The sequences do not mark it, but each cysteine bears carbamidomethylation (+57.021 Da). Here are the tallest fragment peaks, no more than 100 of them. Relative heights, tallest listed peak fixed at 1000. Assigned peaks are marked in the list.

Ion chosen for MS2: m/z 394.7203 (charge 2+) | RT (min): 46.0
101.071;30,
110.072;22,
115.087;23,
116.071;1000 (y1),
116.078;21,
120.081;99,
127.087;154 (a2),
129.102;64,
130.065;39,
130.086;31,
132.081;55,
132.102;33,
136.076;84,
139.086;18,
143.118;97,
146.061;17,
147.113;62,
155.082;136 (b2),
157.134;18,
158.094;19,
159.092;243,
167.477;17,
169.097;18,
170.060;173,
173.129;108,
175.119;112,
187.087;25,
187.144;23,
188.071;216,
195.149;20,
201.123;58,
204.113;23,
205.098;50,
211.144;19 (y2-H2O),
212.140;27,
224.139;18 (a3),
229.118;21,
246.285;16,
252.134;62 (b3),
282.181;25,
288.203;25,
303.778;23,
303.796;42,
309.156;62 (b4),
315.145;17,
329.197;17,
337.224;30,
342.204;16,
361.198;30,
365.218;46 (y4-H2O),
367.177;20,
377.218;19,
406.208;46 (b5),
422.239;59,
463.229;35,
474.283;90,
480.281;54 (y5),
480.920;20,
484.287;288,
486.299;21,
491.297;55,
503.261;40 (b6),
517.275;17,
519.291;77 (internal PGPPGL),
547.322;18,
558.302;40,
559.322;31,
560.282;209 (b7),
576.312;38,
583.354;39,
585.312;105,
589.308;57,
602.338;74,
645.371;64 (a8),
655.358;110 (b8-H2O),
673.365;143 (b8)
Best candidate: GPPGPPGLP 0.70; alternatively GPPGPPGIP 0.25
Leucine and isoleucine cannot be told apart here.
Neutral mass: 787.426 Da

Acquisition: The sample was taken from Actinia fragacea. The sample: extract: SDT buffer protein extract, trypsin digest. The proteins underwent trypsin digestion. Acquisition: HCD on Q Exactive HF.